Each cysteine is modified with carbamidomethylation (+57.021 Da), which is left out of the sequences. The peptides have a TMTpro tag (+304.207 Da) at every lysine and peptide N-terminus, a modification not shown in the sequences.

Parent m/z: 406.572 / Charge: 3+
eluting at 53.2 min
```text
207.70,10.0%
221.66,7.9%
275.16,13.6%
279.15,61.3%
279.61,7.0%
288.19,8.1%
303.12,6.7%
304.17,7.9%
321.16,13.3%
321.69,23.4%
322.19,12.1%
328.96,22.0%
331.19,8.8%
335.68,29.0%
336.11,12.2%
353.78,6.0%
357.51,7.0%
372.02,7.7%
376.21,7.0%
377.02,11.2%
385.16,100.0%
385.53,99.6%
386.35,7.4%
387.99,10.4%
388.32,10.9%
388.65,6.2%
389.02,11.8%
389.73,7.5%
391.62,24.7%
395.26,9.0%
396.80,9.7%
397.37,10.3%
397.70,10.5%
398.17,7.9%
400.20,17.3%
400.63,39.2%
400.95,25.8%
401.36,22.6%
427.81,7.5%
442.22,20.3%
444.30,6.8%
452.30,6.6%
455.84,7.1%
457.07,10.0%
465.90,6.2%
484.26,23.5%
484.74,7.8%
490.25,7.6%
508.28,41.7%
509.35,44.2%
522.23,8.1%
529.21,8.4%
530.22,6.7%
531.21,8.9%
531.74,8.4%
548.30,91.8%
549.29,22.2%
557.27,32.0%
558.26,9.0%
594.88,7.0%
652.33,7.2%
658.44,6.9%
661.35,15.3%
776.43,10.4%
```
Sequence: HDLM(ox)LLR (more likely than not, 80%) / HDIM(ox)LLR (less likely, 15%)
Mass alone cannot separate the I and L versions.
Peak labels (top candidate):
b1^2+ 221.66
y4^2+ 275.16
b2^2+ 279.15
y2 288.19
y5^2+ 331.19
b3^2+ 335.68
y6^2+ 389.02
p-H2O^3+ 400.63
y3 401.36
b1 442.22
b5^2+ 465.90
b6^2+ 522.23
a2 529.21
y4-NH3 531.21
y4 548.30
y4 isotope 549.29
b2 557.27
b2 isotope 558.26
b3-H2O 652.33
y5 661.35
y6 776.43

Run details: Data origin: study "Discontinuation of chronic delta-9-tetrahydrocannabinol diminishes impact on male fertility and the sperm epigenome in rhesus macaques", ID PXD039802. Organism(s): Macaca mulatta. Conditions of this sample: run type: fraction series; material: seminal fluid; mixed conditions: pre-THC, moderate THC, heavy THC and post-discontinuation samples plus pooled reference. Peptides were generated by digestion with trypsin. Spectra from Orbitrap Fusion. The fragment scans are low resolution (about ±0.5 m/z).